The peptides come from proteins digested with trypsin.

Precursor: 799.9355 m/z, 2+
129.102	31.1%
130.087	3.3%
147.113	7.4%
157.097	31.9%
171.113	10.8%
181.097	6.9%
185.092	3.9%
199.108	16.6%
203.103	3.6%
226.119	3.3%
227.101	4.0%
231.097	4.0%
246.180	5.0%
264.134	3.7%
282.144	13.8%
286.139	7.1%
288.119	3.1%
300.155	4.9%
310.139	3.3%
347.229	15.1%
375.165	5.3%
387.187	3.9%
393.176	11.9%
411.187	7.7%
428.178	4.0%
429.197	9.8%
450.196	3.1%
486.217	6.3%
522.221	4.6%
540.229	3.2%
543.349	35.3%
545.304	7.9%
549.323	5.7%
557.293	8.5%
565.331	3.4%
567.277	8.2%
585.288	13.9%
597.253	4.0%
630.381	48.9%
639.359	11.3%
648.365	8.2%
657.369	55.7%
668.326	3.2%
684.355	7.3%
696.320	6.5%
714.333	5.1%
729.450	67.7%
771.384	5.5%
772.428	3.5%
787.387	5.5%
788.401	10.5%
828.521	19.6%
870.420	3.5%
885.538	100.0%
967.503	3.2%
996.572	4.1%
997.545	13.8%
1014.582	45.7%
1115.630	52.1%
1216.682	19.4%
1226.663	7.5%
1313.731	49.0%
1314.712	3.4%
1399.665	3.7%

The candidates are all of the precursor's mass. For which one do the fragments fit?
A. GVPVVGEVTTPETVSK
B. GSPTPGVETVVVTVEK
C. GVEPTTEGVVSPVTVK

C, that is, GVEPTTEGVVSPVTVK. The b and y ion matches total 2 for A, 1 for B and 18 for C.

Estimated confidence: 99%
Annotated peaks:
147.11 → y1
246.18 → y2
347.23 → y3
543.35 → y5
630.38 → y6
729.45 → y7
828.52 → y8
885.54 → y9
1014.58 → y10
1115.63 → y11
1216.68 → y12
1313.73 → y13
657.37 → y13^2+
157.10 → b2
286.14 → b3
585.29 → b6
714.33 → b7
870.42 → b9
130.09 → y1-NH3
996.57 → y10-H2O
648.37 → y13-H2O^2+
567.28 → b6-H2O
696.32 → b7-H2O
129.10 → a2
557.29 → a6
171.11 → int(PT-CO)
181.10 → int(PT-H2O)
185.09 → int(SP)
199.11 → int(PT)
203.10 → int(TT)
227.10 → int(EP)
231.10 → int(TE)
282.14 → int(PTT-H2O)
288.12 → int(TEG)
300.16 → int(PTT)
387.19 → int(TEGV)
429.20 → int(EPTT)
486.22 → int(PTTEG)